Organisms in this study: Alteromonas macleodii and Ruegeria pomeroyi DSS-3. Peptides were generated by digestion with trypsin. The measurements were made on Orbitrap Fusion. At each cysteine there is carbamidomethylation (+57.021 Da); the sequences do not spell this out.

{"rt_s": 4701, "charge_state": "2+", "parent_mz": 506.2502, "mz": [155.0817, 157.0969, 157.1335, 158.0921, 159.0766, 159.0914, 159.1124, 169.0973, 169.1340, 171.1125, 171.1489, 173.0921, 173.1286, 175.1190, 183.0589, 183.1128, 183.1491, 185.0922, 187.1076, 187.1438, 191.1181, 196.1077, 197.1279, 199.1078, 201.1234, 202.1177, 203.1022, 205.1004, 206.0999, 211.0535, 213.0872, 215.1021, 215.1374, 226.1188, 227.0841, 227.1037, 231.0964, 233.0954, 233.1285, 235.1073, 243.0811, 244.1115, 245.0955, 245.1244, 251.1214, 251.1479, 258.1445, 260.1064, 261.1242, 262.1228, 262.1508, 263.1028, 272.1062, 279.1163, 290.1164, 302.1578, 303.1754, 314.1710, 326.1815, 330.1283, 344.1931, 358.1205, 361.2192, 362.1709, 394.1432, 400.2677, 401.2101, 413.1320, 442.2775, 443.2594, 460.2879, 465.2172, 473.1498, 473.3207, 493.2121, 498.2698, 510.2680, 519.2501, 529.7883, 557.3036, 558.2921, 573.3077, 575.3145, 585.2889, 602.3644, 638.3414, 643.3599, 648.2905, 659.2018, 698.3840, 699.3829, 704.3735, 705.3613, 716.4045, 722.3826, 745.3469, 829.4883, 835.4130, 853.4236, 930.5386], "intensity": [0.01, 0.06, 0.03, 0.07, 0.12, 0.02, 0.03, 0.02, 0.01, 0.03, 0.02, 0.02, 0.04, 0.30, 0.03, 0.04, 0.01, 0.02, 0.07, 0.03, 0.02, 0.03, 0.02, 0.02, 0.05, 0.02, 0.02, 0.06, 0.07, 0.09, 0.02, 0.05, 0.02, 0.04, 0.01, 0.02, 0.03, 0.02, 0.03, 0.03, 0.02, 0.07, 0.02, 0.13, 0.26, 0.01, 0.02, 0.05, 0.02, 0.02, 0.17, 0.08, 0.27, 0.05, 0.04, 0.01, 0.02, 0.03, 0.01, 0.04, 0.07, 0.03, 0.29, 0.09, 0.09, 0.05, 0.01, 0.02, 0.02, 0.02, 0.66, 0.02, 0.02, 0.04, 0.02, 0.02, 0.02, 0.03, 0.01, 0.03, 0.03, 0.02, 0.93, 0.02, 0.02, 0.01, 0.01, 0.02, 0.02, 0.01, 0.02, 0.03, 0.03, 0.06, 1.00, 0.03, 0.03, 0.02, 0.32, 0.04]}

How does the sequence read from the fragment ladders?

The precursor sits at m/z 506.2502 with charge 2+, so the neutral mass is 1010.486 Da.

y ladder from the C-terminus, baseline water + proton = 19.018:
y1 175.1190: +156.1012 = R
y2 262.1508: +87.0318 = S
y3 361.2192: +99.0684 = V
y4 460.2879: +99.0687 = V
y5 575.3145: +115.0266 = D
y6 722.3826: +147.0681 = F
y7 853.4236: +131.0410 = M
Delta mass, final y ion to intact peptide (MH+): 158.07 = maybe A + S, or G + T; order not shown

With a proton (1.007) as the starting point, the b ladder from the N-terminus reads:
b2 159.0766: +158.0693 = maybe A + S, or G + T; order not shown
b3 290.1164: +131.0398 = M

So far the sequence reads [gap 158.0693]MFDVVSR, with masses in place of the unread parts.

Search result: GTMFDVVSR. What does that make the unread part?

- GT: calculated 158.069, observed 158.0693
The whole peptide comes to 1010.486 Da, against 1010.486 measured.

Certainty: high, 99%
Annotated peaks:
  722.3826 y6
  575.3145 y5
  460.2879 y4
  853.4236 y7
  175.1190 y1
  361.2192 y3
  272.1062 b3-18
  251.1214 int(MF-28)
  262.1508 y2
  245.1244 y2-17
  159.0766 b2
  394.1432 int(MFD)
  362.1709 int(FDV)
  263.1028 int(FD)
  158.0921 y1-17
  344.1931 y3-17
  187.1076 int(VS)
  205.1004 int(TM-28)
  215.1021 int(DV)
  279.1163 int(MF)
  290.1164 b3
  704.3735 y6-18
  557.3036 y5-18
  558.2921 y5-17
  159.1124 int(VS-28)
  235.1073 int(FD-28)
  705.3613 y6-17
  314.1710 int(DVV)
  443.2594 y4-17
  442.2775 y4-18
  493.2121 int(MFDV)
  233.0954 int(TM)
  169.0973 int(VS-18)
  262.1228 a3
  835.4130 y7-18